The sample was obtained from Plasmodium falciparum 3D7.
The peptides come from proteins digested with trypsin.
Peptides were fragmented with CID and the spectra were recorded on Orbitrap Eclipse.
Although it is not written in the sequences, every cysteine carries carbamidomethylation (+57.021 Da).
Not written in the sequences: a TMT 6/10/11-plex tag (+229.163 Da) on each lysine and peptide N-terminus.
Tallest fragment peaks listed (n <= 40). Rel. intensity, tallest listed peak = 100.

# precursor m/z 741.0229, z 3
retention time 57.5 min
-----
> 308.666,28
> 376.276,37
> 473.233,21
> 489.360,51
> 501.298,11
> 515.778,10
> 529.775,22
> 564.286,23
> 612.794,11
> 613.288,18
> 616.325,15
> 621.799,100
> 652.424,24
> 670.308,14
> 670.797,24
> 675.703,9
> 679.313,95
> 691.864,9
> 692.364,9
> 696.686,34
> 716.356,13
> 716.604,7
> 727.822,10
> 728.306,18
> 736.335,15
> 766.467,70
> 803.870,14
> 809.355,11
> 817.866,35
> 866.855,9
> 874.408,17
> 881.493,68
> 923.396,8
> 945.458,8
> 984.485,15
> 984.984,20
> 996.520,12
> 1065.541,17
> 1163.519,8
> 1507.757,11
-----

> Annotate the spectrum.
{"376.276": "y(1) +K", "489.360": "y(2) +I", "652.424": "y(3) +Y", "766.467": "y(4) +N", "881.493": "y(5) +D", "996.520": "y(6) +D", "1163.519": "y(7) +S(+79.97)", "501.298": "b(2) +RD", "616.325": "b(3) +D", "308.666": "b(3)²⁺", "945.458": "b(6) +TNN", "473.233": "b(6)²⁺", "529.775": "b(7)²⁺ +I", "728.306": "b(10)²⁺ +S(+79.97)DD", "866.855": "b(12)²⁺ +NY", "923.396": "b(13)²⁺ +I", "1065.541": "y(7)-H3PO4", "1507.757": "y(11)-H3PO4", "564.286": "b(8)-H3PO4²⁺", "621.799": "b(9)-H3PO4²⁺", "679.313": "b(10)-H3PO4²⁺", "736.335": "b(11)-H3PO4²⁺", "817.866": "b(12)-H3PO4²⁺", "874.408": "b(13)-H3PO4²⁺"}

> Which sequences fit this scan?
1) RDDTNNIS(+79.97)DDNYIK (secure)